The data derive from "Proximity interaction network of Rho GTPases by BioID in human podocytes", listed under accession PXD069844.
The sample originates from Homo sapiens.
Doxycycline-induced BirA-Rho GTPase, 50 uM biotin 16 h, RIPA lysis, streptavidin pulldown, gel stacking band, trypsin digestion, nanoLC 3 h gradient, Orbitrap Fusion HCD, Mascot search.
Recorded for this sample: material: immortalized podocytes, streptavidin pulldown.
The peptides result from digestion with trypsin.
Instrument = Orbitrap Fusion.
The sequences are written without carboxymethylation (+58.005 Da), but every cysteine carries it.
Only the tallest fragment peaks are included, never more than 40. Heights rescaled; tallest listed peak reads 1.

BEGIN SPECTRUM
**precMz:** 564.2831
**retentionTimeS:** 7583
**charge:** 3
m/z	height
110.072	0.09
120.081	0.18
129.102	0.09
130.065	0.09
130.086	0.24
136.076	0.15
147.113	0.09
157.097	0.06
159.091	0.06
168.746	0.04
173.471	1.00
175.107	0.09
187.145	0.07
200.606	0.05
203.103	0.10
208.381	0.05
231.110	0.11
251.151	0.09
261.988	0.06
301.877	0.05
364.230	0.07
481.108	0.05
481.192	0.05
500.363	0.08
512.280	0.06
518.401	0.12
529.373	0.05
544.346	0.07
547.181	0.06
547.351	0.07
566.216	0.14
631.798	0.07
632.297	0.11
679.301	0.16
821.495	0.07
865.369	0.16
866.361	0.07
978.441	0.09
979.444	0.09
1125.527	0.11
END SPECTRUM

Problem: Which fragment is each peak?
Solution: 110.072 imm(H); 120.081 imm(F); 129.102 y1-H2O; 130.086 y1-NH3; 147.113 y1; 175.107 a2; 203.103 b2; 566.216 y4; 631.798 y10++; 679.301 y5; 865.369 y7; 978.441 y8; 979.444 y8 isotope; 1125.527 y9

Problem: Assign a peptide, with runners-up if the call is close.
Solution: TTLLHFIADICEEK, confident, 99%